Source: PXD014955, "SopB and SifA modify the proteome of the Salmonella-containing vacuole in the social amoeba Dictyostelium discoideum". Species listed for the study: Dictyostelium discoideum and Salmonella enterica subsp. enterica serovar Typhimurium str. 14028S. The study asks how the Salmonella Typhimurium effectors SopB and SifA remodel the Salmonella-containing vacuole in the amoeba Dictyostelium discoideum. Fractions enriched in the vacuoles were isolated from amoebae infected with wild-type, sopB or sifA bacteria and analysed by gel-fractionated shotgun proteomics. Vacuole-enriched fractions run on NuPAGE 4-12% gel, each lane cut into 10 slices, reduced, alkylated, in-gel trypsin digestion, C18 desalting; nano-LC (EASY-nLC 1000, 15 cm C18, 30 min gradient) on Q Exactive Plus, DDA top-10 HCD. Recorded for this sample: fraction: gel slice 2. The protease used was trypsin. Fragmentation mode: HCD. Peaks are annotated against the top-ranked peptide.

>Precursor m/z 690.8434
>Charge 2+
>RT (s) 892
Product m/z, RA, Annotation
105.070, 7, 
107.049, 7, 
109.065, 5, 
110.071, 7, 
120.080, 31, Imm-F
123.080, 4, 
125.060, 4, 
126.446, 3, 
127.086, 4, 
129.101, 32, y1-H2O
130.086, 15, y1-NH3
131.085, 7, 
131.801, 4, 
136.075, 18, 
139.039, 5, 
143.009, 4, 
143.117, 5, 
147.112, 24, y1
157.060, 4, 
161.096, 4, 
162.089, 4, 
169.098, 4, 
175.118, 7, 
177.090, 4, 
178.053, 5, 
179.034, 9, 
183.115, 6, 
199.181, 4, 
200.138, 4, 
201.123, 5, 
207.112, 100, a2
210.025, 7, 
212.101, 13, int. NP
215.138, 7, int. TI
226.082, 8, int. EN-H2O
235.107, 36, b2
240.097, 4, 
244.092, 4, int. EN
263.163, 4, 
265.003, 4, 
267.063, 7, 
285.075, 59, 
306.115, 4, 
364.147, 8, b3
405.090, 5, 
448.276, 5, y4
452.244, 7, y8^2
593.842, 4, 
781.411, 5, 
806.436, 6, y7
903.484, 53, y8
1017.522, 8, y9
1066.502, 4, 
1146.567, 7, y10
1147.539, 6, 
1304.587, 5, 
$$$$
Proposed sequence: SFENPNPFSTIK (prob. 99%)
Modified residues: none | Formula: C63H93N15O20 | Theoretical neutral mass: 1379.6721 Da | Precursor error: +0.1 ppm | Cleavages seen: 6 of 11